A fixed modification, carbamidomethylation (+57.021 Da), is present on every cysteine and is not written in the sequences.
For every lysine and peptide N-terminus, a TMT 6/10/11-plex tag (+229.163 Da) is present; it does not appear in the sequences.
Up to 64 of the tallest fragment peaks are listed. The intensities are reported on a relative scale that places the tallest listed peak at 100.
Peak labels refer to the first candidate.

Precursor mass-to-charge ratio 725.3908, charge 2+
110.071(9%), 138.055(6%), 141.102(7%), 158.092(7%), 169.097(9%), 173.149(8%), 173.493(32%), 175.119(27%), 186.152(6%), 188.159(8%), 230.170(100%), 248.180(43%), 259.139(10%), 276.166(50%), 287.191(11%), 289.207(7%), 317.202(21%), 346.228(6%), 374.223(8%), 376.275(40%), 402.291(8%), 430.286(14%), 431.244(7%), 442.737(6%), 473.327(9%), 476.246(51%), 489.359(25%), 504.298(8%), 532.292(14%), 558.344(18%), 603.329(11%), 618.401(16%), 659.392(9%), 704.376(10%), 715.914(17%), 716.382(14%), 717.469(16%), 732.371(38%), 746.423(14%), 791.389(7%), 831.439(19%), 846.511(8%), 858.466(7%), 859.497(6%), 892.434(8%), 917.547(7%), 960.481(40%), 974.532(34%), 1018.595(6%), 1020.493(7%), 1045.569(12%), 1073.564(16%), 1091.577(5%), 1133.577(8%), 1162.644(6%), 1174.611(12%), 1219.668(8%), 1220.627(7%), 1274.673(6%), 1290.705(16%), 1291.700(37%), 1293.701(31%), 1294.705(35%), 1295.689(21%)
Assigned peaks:
158.092  y1-NH3
175.119  y1
230.170  whole tag
259.139  y2-NH3
276.166  y2
289.207  a1
317.202  b1
402.291  a2
430.286  b2
476.246  y4
558.344  b3
659.392  b4
716.382  precursor-H2O++
746.423  b5
791.389  y7
892.434  y8
974.532  b7
1020.493  y9
1045.569  b8
1133.577  y10
1174.611  b9
Putative peptide: SLQTSLDAETR (confidence 0.99)
PTMs: only the fixed ones
Chemical formula: C57[13C]4H105N16[15N]O23
Monoisotopic mass: 1448.7674 Da
Error: -0.2 ppm
Share of listed intensity explained: 40%
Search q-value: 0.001
Order taken from the database: L6-D7

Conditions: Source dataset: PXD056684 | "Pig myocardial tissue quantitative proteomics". Sample origin: Sus scrofa domesticus. Sample conditions: strain: Large White; material: myocardial tissue. The proteins were cleaved with trypsin. Note that the data were acquired on Orbitrap Fusion with HCD fragmentation.